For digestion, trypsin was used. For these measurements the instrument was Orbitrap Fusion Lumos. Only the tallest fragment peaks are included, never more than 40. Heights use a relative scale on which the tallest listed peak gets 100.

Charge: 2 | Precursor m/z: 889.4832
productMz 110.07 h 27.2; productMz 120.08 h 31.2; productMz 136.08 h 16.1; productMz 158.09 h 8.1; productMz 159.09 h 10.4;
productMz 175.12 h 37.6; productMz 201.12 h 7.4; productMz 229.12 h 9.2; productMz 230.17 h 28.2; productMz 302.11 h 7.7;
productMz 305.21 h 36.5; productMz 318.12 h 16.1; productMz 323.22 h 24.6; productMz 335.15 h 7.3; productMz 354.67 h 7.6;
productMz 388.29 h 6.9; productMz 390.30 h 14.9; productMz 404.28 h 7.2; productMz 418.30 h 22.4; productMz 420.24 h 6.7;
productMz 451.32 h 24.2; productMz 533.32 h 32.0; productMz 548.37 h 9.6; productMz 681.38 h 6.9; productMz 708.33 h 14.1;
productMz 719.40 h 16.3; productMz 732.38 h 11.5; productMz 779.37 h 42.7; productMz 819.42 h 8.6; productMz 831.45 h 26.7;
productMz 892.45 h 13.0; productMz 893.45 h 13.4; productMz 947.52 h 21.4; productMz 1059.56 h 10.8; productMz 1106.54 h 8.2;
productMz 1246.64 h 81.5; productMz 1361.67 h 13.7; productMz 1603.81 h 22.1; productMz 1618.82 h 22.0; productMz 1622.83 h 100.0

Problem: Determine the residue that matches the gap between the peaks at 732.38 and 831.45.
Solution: The gap comes to 99.07. The residue that fits is valine (V), residue mass 99.07.

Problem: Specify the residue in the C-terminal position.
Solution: The residue is arginine (R).

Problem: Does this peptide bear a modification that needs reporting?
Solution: Yes. To be listed: a TMTpro tag on the N-terminus and carbamidomethylation on C11.

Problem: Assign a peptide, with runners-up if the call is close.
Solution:
#1 (tmtpro)-LDWVEVGLQVC(cam)R [0.99]

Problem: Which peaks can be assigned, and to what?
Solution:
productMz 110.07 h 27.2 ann ?; productMz 120.08 h 31.2 ann ?; productMz 136.08 h 16.1 ann ?; productMz 158.09 h 8.1 ann y1-NH3; productMz 159.09 h 10.4 ann Imm-W;
productMz 175.12 h 37.6 ann y1; productMz 201.12 h 7.4 ann ?; productMz 229.12 h 9.2 ann ?; productMz 230.17 h 28.2 ann ?; productMz 302.11 h 7.7 ann ?;
productMz 305.21 h 36.5 ann intact tag; productMz 318.12 h 16.1 ann y2-NH3; productMz 323.22 h 24.6 ann ?; productMz 335.15 h 7.3 ann y2; productMz 354.67 h 7.6 ann ?;
productMz 388.29 h 6.9 ann ?; productMz 390.30 h 14.9 ann a1; productMz 404.28 h 7.2 ann ?; productMz 418.30 h 22.4 ann b1; productMz 420.24 h 6.7 ann ?;
productMz 451.32 h 24.2 ann ?; productMz 533.32 h 32.0 ann b2; productMz 548.37 h 9.6 ann ?; productMz 681.38 h 6.9 ann ?; productMz 708.33 h 14.1 ann ?;
productMz 719.40 h 16.3 ann b3; productMz 732.38 h 11.5 ann y6; productMz 779.37 h 42.7 ann ?; productMz 819.42 h 8.6 ann ?; productMz 831.45 h 26.7 ann y7;
productMz 892.45 h 13.0 ann ?; productMz 893.45 h 13.4 ann ?; productMz 947.52 h 21.4 ann b5; productMz 1059.56 h 10.8 ann y9; productMz 1106.54 h 8.2 ann ?;
productMz 1246.64 h 81.5 ann ?; productMz 1361.67 h 13.7 ann ?; productMz 1603.81 h 22.1 ann ?; productMz 1618.82 h 22.0 ann ?; productMz 1622.83 h 100.0 ann ?

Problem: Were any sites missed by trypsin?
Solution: Missed cleavages: none.